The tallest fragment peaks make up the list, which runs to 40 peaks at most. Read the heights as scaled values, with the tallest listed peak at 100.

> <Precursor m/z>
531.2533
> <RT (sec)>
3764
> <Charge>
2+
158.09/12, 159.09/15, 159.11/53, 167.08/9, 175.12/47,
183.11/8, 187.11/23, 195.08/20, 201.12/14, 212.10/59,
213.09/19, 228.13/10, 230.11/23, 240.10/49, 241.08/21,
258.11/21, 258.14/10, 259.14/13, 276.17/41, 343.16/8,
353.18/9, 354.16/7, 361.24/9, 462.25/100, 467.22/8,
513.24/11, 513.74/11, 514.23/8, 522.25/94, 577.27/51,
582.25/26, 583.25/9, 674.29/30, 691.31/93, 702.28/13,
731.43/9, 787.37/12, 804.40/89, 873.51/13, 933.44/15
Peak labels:
ion	m/z
y1 +R	175.12
y2 +T	276.17
y3 +W	462.25
y4 +D	577.27
y5 +N	691.31
y6 +L	804.40
y7 +E	933.44
y7^2	467.22
b2 +QE	258.11
y1-NH3	158.09
y2-NH3	259.14
y5-NH3	674.29
y6-NH3	787.37
b2-H2O	240.10
b2-NH3	241.08
b3-H2O	353.18
b3-NH3	354.16
b5-H2O	582.25
a2	230.11
parent-H2O^2	522.25
internal-LN	228.13
internal-LND	343.16
Imm-W	159.09
Sequences that fit:
1) QELNDWTR: 0.99
Modifications: none
Molecular formula: C45H68N14O16
Error: -1.6 ppm
Share of listed intensity explained: 73%
Source protein: DUF1523 domain-containing protein (SPO3320, Q5LN92)
Taxon: Ruegeria pomeroyi
Order taken from the database: none
Likely interfering peptide: SVAAGEAITIK/2 at m/z 530.30, with b2 187.11, b3 258.14, y3 361.24, y7 731.43, y9 873.51

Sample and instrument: Species listed for the study: Alteromonas macleodii and Ruegeria pomeroyi DSS-3. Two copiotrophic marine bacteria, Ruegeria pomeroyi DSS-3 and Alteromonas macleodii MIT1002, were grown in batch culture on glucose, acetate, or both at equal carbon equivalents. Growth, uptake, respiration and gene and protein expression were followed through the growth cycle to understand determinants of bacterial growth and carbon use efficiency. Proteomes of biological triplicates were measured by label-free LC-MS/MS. Recorded for this sample: strain: DSS-3; material: cells; medium: acetate. The protease here was trypsin. The spectra were recorded on Orbitrap Fusion.